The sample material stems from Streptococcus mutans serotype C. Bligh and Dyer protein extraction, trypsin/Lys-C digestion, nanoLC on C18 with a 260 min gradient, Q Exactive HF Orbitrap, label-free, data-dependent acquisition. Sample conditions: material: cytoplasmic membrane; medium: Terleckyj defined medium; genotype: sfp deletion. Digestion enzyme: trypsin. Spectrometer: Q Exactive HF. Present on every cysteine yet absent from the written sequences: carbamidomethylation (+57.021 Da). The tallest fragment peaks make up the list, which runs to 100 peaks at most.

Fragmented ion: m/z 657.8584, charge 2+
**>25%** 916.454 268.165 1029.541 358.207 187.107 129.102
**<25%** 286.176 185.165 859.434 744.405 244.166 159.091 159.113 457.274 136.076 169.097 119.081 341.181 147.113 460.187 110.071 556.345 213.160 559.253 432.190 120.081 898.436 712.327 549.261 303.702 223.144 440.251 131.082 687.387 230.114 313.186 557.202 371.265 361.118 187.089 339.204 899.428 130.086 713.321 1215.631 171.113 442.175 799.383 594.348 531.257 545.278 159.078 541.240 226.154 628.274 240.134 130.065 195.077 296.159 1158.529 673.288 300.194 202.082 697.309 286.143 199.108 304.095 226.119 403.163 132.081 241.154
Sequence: VSVIGN[Deamidated]GMVVNPK
How sure: very strong
Modified residues: deamidation on N6 | Elemental formula: C57H99N15O18S | Theoretical neutral mass: 1313.7013 Da | Cleavages seen: 12 of 12 | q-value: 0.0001 | From protein: Adenylosuccinate synthetase (purA, Q8DW14) | Protein positions: 65-77 | Neutral mass: 1313.702 Da | Residues whose order the peaks leave open: none
Peak annotations:
y(1)-H2O: 129.102
y(1)-NH3: 130.086
y(1): 147.113
a(2): 159.113
b(2)-H2O: 169.097
internal IG: 171.113
internal VI-CO: 185.165
b(2): 187.107
internal VI: 213.160
y(2)-H2O: 226.154
y(2): 244.166
b(3)-H2O: 268.165
b(3): 286.176
internal SVI: 300.194
internal N[Deamidated]GM: 304.095
internal VVN: 313.186
y(3)-NH3: 341.181
y(3): 358.207
internal GN[Deamidated]GM: 361.118
internal N[Deamidated]GMV: 403.163
y(4)-NH3: 440.251
y(4): 457.274
y(5): 556.345
y(6): 687.387
y(7): 744.405
y(8): 859.434
y(9)-NH3: 899.428
y(9): 916.454
y(10): 1029.541
y(12): 1215.631